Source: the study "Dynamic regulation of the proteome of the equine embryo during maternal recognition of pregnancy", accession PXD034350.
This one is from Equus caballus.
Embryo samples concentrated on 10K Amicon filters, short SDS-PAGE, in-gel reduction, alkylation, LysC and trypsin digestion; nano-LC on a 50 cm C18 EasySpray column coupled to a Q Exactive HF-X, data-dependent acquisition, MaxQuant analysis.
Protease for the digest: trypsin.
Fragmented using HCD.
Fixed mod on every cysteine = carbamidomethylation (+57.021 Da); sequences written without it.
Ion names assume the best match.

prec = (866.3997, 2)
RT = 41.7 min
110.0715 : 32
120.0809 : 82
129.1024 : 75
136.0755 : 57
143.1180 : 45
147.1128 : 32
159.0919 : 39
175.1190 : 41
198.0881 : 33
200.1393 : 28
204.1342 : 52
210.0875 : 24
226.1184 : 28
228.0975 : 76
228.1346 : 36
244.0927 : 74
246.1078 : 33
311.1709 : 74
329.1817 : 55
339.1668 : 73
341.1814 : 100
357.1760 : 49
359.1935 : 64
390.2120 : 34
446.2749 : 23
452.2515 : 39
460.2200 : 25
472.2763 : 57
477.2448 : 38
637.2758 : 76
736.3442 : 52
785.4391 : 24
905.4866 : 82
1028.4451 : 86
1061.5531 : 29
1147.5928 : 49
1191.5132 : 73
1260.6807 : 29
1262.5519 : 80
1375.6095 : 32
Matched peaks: -
Potential peptides: none found